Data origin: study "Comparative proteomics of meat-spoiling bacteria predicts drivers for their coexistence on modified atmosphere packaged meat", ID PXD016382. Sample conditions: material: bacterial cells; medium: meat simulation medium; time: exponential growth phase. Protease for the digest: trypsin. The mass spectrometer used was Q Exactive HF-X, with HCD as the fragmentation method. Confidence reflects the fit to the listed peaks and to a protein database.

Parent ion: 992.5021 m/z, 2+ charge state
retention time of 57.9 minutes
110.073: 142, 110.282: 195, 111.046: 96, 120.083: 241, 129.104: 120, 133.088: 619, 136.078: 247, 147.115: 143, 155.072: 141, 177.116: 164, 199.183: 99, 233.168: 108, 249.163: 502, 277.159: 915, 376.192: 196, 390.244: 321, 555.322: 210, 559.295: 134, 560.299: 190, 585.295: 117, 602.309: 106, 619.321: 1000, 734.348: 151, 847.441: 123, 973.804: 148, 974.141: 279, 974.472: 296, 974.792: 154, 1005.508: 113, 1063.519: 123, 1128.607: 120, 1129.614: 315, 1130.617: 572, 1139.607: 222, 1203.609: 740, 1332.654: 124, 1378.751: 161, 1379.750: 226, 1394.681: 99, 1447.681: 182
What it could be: {"YLLFDEPTSALDPEM(+15.99)VK": "high, 99%"}
Mods: oxidation on M15
Precursor error: +17.6 ppm
Explained intensity: 57%
Bond coverage: 10 of 16
Organism: Brochothrix thermosphacta
Peak identities:
m/z 619.321: y5
m/z 277.159: b2
m/z 1203.609: y11
m/z 249.163: a2
m/z 390.244: b3
m/z 136.078: Imm-Y
m/z 120.083: Imm-F
m/z 1139.607: y11-CH4SO
m/z 555.322: y5-CH4SO
m/z 376.192: y3-NH3
m/z 1447.681: y13
m/z 734.348: y6
m/z 147.115: y1
m/z 1332.654: y12
m/z 847.441: y7
m/z 129.104: y1-H2O
m/z 585.295: internal PTSALD
m/z 1005.508: y9
m/z 602.309: y11++